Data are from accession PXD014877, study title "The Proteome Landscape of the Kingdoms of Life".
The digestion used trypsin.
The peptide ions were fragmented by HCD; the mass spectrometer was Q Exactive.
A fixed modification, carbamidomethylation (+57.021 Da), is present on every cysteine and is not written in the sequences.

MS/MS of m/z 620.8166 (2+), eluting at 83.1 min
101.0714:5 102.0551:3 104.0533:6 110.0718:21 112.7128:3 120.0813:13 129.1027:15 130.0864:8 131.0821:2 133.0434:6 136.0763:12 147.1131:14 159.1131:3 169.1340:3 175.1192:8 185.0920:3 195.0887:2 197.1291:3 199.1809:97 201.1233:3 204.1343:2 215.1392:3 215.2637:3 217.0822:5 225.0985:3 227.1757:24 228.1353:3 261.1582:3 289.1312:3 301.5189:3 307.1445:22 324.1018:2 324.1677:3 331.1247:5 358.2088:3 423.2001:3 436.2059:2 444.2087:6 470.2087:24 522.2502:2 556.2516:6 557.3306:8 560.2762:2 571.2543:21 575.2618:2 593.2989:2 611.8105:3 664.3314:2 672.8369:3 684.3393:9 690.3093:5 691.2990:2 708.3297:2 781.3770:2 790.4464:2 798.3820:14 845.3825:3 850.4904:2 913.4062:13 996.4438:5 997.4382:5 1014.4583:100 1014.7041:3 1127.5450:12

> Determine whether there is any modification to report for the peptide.
The answer is no.

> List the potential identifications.
IITDNLTYCK
Est. probability: 99%
Close rivals: -

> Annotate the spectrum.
{"y8": 1014.4583, "a2": 199.1809, "b2": 227.1757, "y3": 470.2087, "y2": 307.1445, "y4": 571.2543, "y1-H2O": 129.1027, "y1": 147.1131, "y6": 798.3820, "y7": 913.4062, "y9": 1127.5450, "Imm-Y": 136.0763, "y5": 684.3393, "y1-NH3": 130.0864, "Imm-C(cam)": 133.0434, "internal ITDN": 444.2087, "internal TDN": 331.1247, "y8-NH3": 997.4382, "y8-H2O": 996.4438, "internal TD": 217.0822, "internal IT": 215.1392, "internal NL": 228.1353, "internal IT-H2O": 197.1291, "parent-H2O^2": 611.8105, "y2-H2O": 289.1312, "internal YC": 324.1018}